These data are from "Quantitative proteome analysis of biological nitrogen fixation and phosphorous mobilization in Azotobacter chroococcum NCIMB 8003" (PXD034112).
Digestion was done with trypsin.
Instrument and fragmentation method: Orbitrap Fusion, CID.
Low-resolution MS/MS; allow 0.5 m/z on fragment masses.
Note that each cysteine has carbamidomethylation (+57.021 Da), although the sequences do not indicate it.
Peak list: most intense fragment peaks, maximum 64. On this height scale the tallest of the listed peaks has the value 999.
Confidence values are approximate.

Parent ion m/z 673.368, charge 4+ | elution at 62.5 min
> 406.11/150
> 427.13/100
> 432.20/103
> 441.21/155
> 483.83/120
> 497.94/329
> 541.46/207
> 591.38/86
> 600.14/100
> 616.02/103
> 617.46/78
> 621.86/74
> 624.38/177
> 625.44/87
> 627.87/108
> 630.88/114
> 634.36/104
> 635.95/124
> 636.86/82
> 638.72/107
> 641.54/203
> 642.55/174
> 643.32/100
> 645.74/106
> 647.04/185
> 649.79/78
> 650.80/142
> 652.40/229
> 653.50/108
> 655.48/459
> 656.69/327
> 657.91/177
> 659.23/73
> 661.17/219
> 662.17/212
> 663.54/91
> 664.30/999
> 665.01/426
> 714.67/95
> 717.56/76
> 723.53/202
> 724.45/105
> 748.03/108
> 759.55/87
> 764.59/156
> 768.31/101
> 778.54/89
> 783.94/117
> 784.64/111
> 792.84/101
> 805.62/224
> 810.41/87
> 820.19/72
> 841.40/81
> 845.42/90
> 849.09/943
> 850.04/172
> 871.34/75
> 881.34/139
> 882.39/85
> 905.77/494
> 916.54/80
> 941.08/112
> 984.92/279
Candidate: ARLPEGVSALSDEQLMQLKNTYVK
Certainty: 0.90
PTMs: none; Calculated monoisotopic mass: 2689.4109 Da; Intensity explained: 29%; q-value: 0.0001; Measured neutral mass: 2689.443 Da; Order taken from the database: A1-V7, Q14-L15, M16-K24
Annotation:
- y12²⁺, 748.03
- y13²⁺, 805.62
- y15²⁺, 905.77
- y16²⁺, 941.08
- b7, 723.53
- b8, 810.41
- b10²⁺, 497.94
- b11²⁺, 541.46
- b13²⁺, 663.54
- b15²⁺, 783.94
- y5 or b6, 624.38
- y14²⁺ or b23³⁺, 849.09
- b7 M+1, 724.45